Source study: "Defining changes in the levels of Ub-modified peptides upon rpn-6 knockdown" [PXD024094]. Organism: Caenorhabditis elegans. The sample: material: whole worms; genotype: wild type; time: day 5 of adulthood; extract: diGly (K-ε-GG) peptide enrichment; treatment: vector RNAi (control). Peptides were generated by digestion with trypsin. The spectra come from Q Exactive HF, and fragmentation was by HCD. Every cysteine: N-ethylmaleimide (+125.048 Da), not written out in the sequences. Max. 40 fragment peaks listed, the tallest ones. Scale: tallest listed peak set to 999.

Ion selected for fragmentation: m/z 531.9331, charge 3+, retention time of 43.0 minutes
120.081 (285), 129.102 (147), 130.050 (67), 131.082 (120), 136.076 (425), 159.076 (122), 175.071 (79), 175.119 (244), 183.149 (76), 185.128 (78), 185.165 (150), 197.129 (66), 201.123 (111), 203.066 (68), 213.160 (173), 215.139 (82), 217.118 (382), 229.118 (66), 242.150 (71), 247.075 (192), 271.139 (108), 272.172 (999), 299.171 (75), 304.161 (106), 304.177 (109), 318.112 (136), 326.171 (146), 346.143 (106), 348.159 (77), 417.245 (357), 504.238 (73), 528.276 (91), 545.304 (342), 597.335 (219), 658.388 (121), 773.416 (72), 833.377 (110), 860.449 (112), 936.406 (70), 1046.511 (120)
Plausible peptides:
- GTFK[+114.0429]GESDLQLER: 99%
Calculated monoisotopic mass: 1592.7794 Da; Error: -1.2 ppm; Matched intensity: 33%; Cleavages seen: 9 of 12; Protein match: Tubulin beta chain (tbb-1, O17921); Residues: 34-46; Organism: Caenorhabditis elegans; Order not fixed by the main ion series: G1-T2, F3-K4, G5-E6
Peak labels:
120.081 285 imm. F
129.102 147 ?
130.050 67 ?
131.082 120 a2
136.076 425 ?
159.076 122 b2
175.071 79 ?
175.119 244 y1
183.149 76 ?
185.128 78 ?
185.165 150 ?
197.129 66 ?
201.123 111 ?
203.066 68 ?
213.160 173 ?
215.139 82 ?
217.118 382 ?
229.118 66 ?
242.150 71 ?
247.075 192 ?
271.139 108 ?
272.172 999 ?
299.171 75 ?
304.161 106 y2
304.177 109 ?
318.112 136 ?
326.171 146 ?
346.143 106 ?
348.159 77 ?
417.245 357 y3
504.238 73 ?
528.276 91 y4-17
545.304 342 y4
597.335 219 ?
658.388 121 y5
773.416 72 y6
833.377 110 ?
860.449 112 y7
936.406 70 b8
1046.511 120 y9